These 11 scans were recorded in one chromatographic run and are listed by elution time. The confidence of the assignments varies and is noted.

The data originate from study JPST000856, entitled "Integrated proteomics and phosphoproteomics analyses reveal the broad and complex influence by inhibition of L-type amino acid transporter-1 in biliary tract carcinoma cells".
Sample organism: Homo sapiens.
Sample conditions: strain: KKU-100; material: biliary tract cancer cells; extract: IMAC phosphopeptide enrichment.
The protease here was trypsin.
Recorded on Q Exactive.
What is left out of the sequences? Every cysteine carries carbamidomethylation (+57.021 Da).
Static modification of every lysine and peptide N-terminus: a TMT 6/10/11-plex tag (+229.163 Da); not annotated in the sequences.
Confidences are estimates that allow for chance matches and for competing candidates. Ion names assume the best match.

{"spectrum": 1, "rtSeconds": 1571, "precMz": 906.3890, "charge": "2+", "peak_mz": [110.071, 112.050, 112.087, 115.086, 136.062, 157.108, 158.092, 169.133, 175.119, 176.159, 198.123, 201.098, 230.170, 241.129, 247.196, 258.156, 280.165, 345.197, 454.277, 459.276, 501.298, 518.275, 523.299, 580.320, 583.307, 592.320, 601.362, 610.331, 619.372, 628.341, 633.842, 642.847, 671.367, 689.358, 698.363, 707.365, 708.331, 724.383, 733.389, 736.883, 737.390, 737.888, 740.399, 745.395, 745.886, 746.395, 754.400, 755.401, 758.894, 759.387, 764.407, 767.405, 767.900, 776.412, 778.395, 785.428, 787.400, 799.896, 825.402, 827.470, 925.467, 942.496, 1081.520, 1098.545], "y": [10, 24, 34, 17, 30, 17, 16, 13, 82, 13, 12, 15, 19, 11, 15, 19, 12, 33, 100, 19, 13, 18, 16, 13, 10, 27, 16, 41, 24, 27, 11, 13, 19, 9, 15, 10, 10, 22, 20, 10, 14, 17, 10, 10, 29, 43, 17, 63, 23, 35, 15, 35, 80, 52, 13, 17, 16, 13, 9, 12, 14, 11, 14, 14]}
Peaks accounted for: imm. R-17 112.087 | y1-18 157.108 | y1-17 158.092 | y1 175.119 | whole tag 230.170 | y2-64 258.156 | b1 345.197 | y4-64 454.277 | b2 501.298 | y4 518.275 | b4-98 671.367 | b5-98 827.470 | b6-98 942.496
Peptide candidates:
1. DRTS(ph)RDSS(ph)PVM(ox)R - 0.40
2. DRT(ph)SRDSS(ph)PVM(ox)R - 0.15
3. DRTS(ph)RDS(ph)SPVM(ox)R - 0.15
4. DRTSRDS(ph)S(ph)PVM(ox)R - 0.10
Too few site-determining ions to place the modification firmly.
Protein: Retinoblastoma-like protein 2 (RBL2, Q08999)
Residues: 959-970

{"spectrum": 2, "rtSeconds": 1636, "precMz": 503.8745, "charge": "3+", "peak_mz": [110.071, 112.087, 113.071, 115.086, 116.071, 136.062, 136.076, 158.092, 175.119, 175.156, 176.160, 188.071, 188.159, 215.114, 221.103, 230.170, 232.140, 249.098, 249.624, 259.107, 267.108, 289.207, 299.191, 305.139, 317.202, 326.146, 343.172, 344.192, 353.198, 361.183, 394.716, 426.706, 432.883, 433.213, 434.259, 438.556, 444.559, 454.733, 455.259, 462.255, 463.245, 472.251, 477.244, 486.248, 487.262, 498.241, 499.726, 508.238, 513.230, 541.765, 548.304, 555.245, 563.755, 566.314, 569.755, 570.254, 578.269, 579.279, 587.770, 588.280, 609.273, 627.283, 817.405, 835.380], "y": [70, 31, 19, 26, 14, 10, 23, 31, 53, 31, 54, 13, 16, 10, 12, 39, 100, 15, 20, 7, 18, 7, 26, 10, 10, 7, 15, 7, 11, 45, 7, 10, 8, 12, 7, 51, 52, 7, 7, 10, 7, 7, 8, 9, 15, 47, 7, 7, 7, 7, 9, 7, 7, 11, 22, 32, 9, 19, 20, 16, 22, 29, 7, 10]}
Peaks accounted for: imm. H 110.071 | imm. R-17 112.087 | imm. Y 136.076 | y1-17 158.092 | y1 175.119 | y2-17 215.114 | whole tag 230.170 | y2 232.140 | y4(2+) 249.624 | y5-18(2+) 305.139 | y3-18 343.172 | y3 361.183 | y7-98(2+) 426.706 | b2-98 462.255 | y4 498.241 | y8-98(2+) 508.238 | y5-18 609.273 | y5 627.283
Peptide candidates:
1. S(ph)YS(ph)REHEGR - 0.90
2. SY(ph)S(ph)REHEGR - 0.10
Too few site-determining ions to place the modification firmly.
Protein: Dual specificity protein kinase CLK3 (CLK3, P49761)
Residues: 25-33

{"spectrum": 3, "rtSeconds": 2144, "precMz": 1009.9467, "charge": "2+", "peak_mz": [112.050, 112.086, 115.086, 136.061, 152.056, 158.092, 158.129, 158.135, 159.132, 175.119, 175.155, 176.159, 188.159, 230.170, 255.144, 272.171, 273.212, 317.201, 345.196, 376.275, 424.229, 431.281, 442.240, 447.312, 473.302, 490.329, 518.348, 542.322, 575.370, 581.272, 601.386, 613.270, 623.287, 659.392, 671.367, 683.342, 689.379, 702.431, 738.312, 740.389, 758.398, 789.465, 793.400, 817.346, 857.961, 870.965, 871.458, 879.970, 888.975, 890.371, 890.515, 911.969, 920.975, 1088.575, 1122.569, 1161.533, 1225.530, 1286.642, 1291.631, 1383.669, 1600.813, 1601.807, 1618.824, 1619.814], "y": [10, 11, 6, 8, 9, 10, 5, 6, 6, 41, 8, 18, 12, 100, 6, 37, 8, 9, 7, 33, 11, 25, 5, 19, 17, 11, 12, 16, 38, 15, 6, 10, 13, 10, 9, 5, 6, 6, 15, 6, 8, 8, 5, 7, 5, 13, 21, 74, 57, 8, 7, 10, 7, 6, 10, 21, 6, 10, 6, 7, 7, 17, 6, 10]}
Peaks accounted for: imm. R-17 112.086 | whole tag 230.170 | b1 317.201 | y1 376.275 | y2 447.312 | b2 473.302 | y3 518.348 | b3-18 542.322 | y4-64 601.386 | b4-18 671.367 | b4 689.379 | y5-64 702.431 | b5-98 758.398
Peptide candidates:
1. SRSES(ph)ETS(ph)TM(ox)AAK - 0.20
2. SRSES(ph)ETST(ph)M(ox)AAK - 0.15
3. SRSES(ph)ET(ph)STM(ox)AAK - 0.15
4. SRSESET(ph)S(ph)TM(ox)AAK - 0.10
Too few site-determining ions to place the modification firmly.

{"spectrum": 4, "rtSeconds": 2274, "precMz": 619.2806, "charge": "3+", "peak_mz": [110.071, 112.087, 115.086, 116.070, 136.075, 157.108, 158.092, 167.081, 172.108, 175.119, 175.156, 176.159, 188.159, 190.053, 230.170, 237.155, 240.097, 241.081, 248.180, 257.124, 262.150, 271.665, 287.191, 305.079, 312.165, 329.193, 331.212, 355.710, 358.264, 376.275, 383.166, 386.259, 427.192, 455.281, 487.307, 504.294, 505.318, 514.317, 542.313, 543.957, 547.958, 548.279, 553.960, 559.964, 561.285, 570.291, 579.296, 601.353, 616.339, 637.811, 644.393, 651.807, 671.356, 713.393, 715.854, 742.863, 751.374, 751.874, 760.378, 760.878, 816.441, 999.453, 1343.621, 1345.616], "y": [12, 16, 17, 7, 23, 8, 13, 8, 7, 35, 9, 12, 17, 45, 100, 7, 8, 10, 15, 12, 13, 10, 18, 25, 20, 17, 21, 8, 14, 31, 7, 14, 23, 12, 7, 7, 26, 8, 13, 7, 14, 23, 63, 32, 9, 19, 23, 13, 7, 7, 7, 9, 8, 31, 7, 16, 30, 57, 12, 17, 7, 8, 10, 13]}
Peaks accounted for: imm. R-17 112.087 | whole tag 230.170 | b1 287.191 | y3(2+) 331.212 | a2 358.264 | y1 376.275 | b2 386.259 | b3-98 455.281 | y2-18 487.307 | y2 505.318 | b4-98 542.313 | y3-17 644.393 | b5-98 671.356 | y5-17 816.441
Peptide candidates:
1. GVS(ph)SES(ph)SGDREK - 0.35
2. GVSS(ph)ES(ph)SGDREK - 0.20
3. GVS(ph)SESS(ph)GDREK - 0.20
4. GVSS(ph)ESS(ph)GDREK - 0.15
Too few site-determining ions to place the modification firmly.
Protein: Splicing factor 3B subunit 2 (SF3B2, Q13435)
Residues: 341-352

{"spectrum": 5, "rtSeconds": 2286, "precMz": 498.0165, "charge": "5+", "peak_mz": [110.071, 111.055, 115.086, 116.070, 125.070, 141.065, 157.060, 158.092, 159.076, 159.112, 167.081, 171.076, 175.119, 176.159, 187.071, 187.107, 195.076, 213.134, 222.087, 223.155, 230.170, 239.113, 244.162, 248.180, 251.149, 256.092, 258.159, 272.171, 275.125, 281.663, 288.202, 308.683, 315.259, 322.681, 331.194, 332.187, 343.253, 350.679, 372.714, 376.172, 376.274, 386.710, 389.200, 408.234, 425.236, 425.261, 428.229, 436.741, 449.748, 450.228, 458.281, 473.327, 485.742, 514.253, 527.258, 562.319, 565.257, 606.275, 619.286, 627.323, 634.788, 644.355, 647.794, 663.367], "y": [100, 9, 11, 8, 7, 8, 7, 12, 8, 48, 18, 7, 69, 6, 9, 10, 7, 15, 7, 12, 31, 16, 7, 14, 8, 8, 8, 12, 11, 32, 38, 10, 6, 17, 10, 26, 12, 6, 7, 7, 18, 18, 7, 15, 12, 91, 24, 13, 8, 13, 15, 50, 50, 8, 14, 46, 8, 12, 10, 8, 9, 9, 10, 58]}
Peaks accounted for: imm. H 110.071 | y1-17 158.092 | int(GE-28) 159.076 | int(SV-28) 159.112 | y1 175.119 | int(GE) 187.071 | int(SV) 187.107 | y3(2+) 213.134 | int(HI-28) 223.155 | whole tag 230.170 | int(TH) 239.113 | int(HI) 251.149 | b2(2+) 258.159 | int(HH) 275.125 | y4(2+) 281.663 | y2 288.202 | b3(2+) 322.681 | y5(2+) 332.187 | y6-18(2+) 372.714 | int(THH) 376.172 | b4(2+) 386.710 | y3-17 408.234 | y7(2+) 425.236 | y3 425.261 | b5-98(2+) 428.229 | b6-98(2+) 485.742 | y4 562.319 | b3-17 627.323 | b3 644.355 | y5 663.367
Peptide candidates:
1. REEQT(ph)DTS(ph)DGESVTHHIR - 0.55
2. REEQT(ph)DT(ph)SDGESVTHHIR - 0.40
Too few site-determining ions to place the modification firmly.
Protein: Guanine nucleotide-binding protein-like 1 (GNL1, P36915)
Residues: 44-61

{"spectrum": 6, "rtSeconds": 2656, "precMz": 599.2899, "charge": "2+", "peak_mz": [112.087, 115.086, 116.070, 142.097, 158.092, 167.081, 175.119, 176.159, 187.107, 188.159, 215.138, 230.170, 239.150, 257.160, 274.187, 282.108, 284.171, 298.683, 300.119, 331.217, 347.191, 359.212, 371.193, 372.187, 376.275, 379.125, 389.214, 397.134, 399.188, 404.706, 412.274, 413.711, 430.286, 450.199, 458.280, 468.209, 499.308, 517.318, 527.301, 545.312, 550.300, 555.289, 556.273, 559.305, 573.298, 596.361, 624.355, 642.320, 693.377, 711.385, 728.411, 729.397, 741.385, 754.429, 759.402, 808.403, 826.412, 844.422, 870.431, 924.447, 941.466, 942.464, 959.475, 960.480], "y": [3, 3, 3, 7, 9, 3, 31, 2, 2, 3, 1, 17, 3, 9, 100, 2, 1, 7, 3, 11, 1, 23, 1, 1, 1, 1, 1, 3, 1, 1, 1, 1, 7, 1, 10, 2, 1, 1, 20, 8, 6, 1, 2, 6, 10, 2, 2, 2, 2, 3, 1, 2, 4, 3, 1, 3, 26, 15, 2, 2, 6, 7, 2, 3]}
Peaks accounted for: imm. R-17 112.087 | y1-17 158.092 | y1 175.119 | whole tag 230.170 | y2-17 257.160 | y2 274.187 | int(PSD-18) 282.108 | int(PSD) 300.119 | a1 331.217 | b1 359.212 | y3-17 372.187 | y3 389.214 | int(PSDV) 399.188 | a2 430.286 | b2 458.280 | b3-98 527.301 | precursor-98(2+) 550.300 | y5-18 555.289 | y5-17 556.273 | y5 573.298 | b4-98 624.355 | y6-98 642.320 | b5-98 711.385 | y7-98 741.385 | b6-98 826.412
Peptide candidates:
1. EVS(ph)PSDVR - 0.99
Protein: Protein ELYS (AHCTF1, Q8WYP5)
Residues: 1942-1949

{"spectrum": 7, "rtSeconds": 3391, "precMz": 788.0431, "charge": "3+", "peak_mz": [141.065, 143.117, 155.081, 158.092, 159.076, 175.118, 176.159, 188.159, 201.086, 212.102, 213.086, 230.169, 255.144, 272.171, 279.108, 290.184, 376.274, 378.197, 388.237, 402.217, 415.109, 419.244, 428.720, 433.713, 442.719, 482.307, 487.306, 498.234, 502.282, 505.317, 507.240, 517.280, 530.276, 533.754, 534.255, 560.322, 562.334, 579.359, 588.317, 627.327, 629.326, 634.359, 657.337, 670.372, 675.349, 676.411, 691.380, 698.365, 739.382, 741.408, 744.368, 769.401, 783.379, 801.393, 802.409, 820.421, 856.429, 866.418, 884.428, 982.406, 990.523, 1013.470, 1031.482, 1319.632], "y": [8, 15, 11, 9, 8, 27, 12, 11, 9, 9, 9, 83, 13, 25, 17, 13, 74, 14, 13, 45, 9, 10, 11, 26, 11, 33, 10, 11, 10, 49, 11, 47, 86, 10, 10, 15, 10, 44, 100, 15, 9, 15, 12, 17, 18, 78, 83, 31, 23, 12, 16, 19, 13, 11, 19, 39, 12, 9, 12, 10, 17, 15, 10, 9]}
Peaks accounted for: whole tag 230.169 | y1 376.274 | b2 388.237 | y2-18 487.306 | y2 505.317 | b3 517.280 | a4 560.322 | b4 588.317 | y3 634.359 | b5-18 657.337 | b5 675.349 | y4 691.380 | b6-98 744.368 | b7-98 801.393 | y5-18 802.409 | y5 820.421 | b8-18 982.406 | y7 990.523 | b9-98 1031.482
Peptide candidates:
1. GTEASS(ph)GTEAATGLEGEEK - 0.90
2. GTEASSGT(ph)EAATGLEGEEK - 0.05
Too few site-determining ions to place the modification firmly.
Protein: pre-rRNA 2'-O-ribose RNA methyltransferase FTSJ3 (FTSJ3, Q8IY81)
Residues: 594-612

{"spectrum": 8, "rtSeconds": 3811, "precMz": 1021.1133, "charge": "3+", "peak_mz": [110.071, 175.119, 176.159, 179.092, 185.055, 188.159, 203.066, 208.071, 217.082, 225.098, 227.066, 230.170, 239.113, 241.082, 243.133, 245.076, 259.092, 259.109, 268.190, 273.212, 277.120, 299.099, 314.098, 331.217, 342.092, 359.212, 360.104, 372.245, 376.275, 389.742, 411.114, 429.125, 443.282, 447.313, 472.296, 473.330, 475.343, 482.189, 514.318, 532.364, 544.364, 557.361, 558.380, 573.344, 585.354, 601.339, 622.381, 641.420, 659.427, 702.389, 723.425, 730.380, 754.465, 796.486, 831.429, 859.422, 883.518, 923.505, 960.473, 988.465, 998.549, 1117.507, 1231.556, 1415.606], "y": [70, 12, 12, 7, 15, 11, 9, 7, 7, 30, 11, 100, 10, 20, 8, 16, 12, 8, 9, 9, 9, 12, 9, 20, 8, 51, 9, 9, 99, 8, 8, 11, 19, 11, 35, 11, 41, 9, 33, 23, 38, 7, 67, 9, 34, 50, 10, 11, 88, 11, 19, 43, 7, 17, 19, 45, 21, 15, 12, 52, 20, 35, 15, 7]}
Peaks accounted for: imm. H 110.071 | int(SD-18) 185.055 | int(SD) 203.066 | int(DE-28) 217.082 | int(DE-18) 227.066 | whole tag 230.170 | int(HT) 239.113 | int(EE-18) 241.082 | int(LE) 243.133 | int(DE) 245.076 | int(EE) 259.092 | a1 331.217 | int(DED-18) 342.092 | b1 359.212 | int(DED) 360.104 | y1 376.275 | b2 472.296 | y2 475.343 | y3-64 558.380 | a3 573.344 | b3 601.339 | y3 622.381 | y4-64 659.427 | a4 702.389 | y4 723.425 | b4 730.380 | y5-64 796.486 | a5 831.429 | b5 859.422 | a6 960.473 | b6 988.465 | b7 1117.507 | b8 1231.556 | b10-18 1415.606
Peptide candidates:
1. ELEEEEENSDEDELDS(ph)HTM(ox)VK - 0.80
2. ELEEEEENS(ph)DEDELDSHTM(ox)VK - 0.15
Too few site-determining ions to place the modification firmly.
Protein: Serine/threonine-protein kinase 3 (STK3, Q13188)
Residues: 308-328

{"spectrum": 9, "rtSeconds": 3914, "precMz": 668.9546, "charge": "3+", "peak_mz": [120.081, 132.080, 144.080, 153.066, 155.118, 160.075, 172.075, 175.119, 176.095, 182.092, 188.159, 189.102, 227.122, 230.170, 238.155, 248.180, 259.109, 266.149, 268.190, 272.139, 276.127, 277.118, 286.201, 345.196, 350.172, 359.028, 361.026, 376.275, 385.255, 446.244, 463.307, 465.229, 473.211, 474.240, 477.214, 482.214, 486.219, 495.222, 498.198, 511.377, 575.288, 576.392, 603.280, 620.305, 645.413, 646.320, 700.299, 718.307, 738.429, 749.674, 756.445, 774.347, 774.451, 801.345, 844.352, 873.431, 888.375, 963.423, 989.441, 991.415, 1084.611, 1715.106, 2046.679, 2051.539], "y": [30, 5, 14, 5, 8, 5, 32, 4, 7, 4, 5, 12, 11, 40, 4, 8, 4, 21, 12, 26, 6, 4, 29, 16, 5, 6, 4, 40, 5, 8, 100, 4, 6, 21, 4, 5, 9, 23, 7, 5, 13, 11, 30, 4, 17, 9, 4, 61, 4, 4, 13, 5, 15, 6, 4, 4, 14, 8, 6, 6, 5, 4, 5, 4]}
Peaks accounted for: imm. F 120.081 | whole tag 230.170 | int(FE-18) 259.109 | int(FE) 277.118 | b1 345.196 | y1 376.275 | a2 446.244 | y2 463.307 | b2 474.240 | a3 575.288 | y3 576.392 | b3 603.280 | y4-98 645.413 | b4-18 700.299 | b4 718.307 | y5-98 774.451 | b5-18 801.345 | b6-98 888.375
Peptide candidates:
1. DEEDTS(ph)FES(ph)LSK - 0.55
2. DEEDT(ph)SFES(ph)LSK - 0.40
Too few site-determining ions to place the modification firmly.
Protein: TRAF family member-associated NF-kappa-B activator (TANK, Q92844)
Residues: 220-231

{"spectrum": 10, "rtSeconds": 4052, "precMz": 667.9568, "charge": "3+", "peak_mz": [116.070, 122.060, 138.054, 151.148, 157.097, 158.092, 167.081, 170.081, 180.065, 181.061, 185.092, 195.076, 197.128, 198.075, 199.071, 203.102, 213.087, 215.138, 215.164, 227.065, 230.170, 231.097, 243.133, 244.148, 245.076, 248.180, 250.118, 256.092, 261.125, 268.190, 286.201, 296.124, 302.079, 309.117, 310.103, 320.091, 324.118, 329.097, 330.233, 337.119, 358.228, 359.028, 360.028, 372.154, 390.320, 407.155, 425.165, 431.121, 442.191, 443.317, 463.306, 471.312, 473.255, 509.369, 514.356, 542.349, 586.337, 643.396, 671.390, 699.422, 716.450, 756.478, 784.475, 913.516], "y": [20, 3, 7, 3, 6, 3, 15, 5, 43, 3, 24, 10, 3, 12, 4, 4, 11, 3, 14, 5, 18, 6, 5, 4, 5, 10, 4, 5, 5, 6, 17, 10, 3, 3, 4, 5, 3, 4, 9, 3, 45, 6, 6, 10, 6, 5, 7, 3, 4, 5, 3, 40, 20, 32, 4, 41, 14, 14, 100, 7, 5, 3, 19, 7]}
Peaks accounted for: y1 116.070 | y2-98 185.092 | int(ET-28) 203.102 | int(ET-18) 213.087 | int(EL-28) 215.138 | int(ED-18) 227.065 | whole tag 230.170 | int(ET) 231.097 | int(EL) 243.133 | int(ED) 245.076 | int(DGM(ox)) 320.091 | a1 330.233 | b1 358.228 | y4-98 442.191 | a2 443.317 | b2 471.312 | a3 514.356 | b3 542.349 | a4 643.396 | b4 671.390 | a5 756.478 | b5 784.475 | b6 913.516
Peptide candidates:
1. QLAELETEDGM(ox)QES(ph)P - 0.55
2. QLAELET(ph)EDGM(ox)QESP - 0.45
Too few site-determining ions to place the modification firmly.
Protein: Myotubularin-related protein 9 (MTMR9, Q96QG7)
Residues: 535-549

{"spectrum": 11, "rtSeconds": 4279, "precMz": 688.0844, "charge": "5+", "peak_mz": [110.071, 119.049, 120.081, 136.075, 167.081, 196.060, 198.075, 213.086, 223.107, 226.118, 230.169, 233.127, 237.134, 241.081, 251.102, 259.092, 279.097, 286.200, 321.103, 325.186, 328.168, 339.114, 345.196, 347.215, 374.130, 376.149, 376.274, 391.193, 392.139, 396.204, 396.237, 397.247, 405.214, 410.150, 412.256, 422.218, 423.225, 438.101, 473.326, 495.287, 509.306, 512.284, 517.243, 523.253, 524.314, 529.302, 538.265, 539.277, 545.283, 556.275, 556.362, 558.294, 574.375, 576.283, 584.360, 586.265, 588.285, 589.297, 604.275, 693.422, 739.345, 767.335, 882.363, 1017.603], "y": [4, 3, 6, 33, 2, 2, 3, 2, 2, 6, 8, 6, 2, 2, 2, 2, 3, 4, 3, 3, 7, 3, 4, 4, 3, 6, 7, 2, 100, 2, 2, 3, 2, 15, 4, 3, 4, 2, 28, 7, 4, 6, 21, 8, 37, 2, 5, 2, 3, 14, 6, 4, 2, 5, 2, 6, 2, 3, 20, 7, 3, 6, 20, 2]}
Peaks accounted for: imm. H 110.071 | imm. F 120.081 | imm. Y 136.075 | whole tag 230.169 | int(PQV) 325.186 | b1 345.196 | y4-98(2+) 347.215 | int(YDP) 376.149 | y1 376.274 | y4(2+) 396.204 | y2 473.326 | y7-98(2+) 509.306 | b3 517.243 | y3-98 556.362 | y7(2+) 558.294 | a4 576.283 | b4-18 586.265 | b4 604.275 | y4-98 693.422 | a5 739.345 | b5 767.335 | b6 882.363 | y7-98 1017.603
Peptide candidates:
1. DGDSYDPY(ph)DFSDTEEEM(ox)PQVHT(ph)PK - 0.40
2. DGDSYDPYDFS(ph)DTEEEM(ox)PQVHT(ph)PK - 0.25
3. DGDSYDPYDFSDT(ph)EEEM(ox)PQVHT(ph)PK - 0.20
Too few site-determining ions to place the modification firmly.
Protein: DNA replication licensing factor MCM3 (MCM3, P25205)
Residues: 701-724